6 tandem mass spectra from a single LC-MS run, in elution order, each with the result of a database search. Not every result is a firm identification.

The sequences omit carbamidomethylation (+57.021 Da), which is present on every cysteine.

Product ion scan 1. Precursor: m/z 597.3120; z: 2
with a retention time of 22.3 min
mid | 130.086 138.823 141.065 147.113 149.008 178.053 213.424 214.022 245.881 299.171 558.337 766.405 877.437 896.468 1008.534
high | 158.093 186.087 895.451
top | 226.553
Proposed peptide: NALESGKAFEK
Conf.: highly likely
Precursor mass error: +0.5 ppm
Bonds covered: 4 of 10
Fragment matches:
mz,ion
147.113,y1+
766.405,y7+
895.451,y8+
1008.534,y9+
186.087,b2+
299.171,b3+
130.086,y1-NH3+
877.437,y8-H2O+
158.093,a2+

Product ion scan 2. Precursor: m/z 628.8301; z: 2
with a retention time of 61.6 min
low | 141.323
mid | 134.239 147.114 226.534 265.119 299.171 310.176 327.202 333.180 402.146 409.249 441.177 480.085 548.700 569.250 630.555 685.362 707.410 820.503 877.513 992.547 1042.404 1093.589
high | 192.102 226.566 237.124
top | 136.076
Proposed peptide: YTDGIANLVYK
Conf.: almost certain
Precursor mass error: +0.6 ppm
Bonds covered: 8 of 10
Fragment matches:
mz,ion
147.114,y1+
310.176,y2+
409.249,y3+
707.410,y6+
820.503,y7+
877.513,y8+
992.547,y9+
1093.589,y10+
265.119,b2+
237.124,a2+
299.171,int. IAN
327.202,int. NLV
136.076,immonium Y

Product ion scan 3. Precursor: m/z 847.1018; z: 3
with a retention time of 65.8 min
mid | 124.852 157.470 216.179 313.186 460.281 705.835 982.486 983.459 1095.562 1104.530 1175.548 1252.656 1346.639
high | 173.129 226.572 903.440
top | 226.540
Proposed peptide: SINPSKPEEIVGIANSANEELAEK
Conf.: highly likely
Precursor mass error: +0.9 ppm
Bonds covered: 6 of 23
Fragment matches:
mz,ion
460.281,y4+
903.440,y8+
1104.530,y10+
1175.548,y11+
982.486,b9+
1095.562,b10+
173.129,a2+
313.186,int. PSK

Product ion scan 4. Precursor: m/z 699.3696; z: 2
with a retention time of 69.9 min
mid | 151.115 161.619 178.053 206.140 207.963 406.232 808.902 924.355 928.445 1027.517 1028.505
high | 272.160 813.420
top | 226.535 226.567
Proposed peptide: TGLVVDPYFSATK
Conf.: highly likely
Precursor mass error: +0.6 ppm
Bonds covered: 5 of 12
Fragment matches:
mz,ion
406.232,y4+
813.420,y7+
928.445,y8+
1027.517,y9+
272.160,b3+

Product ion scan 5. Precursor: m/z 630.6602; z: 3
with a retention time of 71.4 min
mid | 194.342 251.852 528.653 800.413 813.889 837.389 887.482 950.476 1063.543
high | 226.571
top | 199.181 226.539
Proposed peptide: LLDDGVDVLLEM[+15.9949]SGNRK
Conf.: about even
Fragment matches:
mz,ion
837.389,y7+
950.476,y8+
1063.543,y9+
199.181,a2+

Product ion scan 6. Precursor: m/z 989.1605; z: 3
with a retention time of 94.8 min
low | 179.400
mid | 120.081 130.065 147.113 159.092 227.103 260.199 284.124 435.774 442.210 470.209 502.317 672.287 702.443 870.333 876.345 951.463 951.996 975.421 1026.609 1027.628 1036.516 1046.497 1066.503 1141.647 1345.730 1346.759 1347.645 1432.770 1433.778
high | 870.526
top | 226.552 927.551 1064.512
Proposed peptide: KVFTCEEGIPEGWSGFDVGPASIELIK
Conf.: highly likely
Precursor mass error: +0.6 ppm
Bonds covered: 12 of 26
Fragment matches:
mz,ion
147.113,y1+
260.199,y2+
502.317,y4+
702.443,y6+
870.526,y8+
435.774,y8++
927.551,y9+
1026.609,y10+
1141.647,y11+
1345.730,y13+
1432.770,y14+
1064.512,b9+
1347.645,b12+
1046.497,b9-H2O+
1036.516,a9+
227.103,int. PE
284.124,int. PEG
120.081,immonium F
159.092,immonium W
1433.778,y14+ 13C

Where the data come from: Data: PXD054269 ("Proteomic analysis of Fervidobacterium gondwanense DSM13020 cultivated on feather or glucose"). Sample organism: Fervidobacterium gondwanense DSM 13020. The study asks which enzymes thermophilic Fervidobacterium strains use to degrade feather keratin, comparing cells grown on chicken feather or glucose as sole carbon source. This dataset covers the non-keratinolytic strain F. gondwanense DSM 13020, used as a negative control, with both cellular proteome and exoproteome analysed by label-free shotgun proteomics. Sample details: strain: DSM 13020; genome: CP126501. Protease for the digest: trypsin. The instrument in this experiment was Orbitrap Exploris 480.